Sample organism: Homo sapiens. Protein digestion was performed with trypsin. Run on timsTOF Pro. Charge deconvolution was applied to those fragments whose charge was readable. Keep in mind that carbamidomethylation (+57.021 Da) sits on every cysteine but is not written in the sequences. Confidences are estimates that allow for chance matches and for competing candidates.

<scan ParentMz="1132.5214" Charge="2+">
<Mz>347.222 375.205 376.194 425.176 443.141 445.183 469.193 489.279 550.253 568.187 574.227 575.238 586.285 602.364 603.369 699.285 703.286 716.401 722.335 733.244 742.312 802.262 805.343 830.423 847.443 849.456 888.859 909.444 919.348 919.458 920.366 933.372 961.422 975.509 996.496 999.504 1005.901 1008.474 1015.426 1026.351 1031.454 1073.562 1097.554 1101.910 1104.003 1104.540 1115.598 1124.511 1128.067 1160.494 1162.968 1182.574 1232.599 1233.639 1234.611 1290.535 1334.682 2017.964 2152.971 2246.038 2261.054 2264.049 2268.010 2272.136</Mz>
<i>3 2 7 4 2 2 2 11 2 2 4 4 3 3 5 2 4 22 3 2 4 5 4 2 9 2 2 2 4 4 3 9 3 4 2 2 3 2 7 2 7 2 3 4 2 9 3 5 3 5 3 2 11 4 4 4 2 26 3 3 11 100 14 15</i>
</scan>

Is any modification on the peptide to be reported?
No, none.

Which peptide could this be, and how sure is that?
{"LSEDEETEVQEQMNLLNSR": "99%"}

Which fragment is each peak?
y6 (716.401), y10 (1232.599), y4 (489.279), b8 (933.372), y9 (1104.540), y7 (847.443), y3 (376.194), b10 (1160.494), b5 (574.227), y8 (975.509), b6 (703.286), y12-NH3++ (722.335), y5 (602.364), y7-NH3 (830.423)

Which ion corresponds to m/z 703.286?
m/z 703.286 corresponds to b6, i.e. the first 6 residues (LSEDEE), charge 1+.

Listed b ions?
b5, b6, b8 and b10.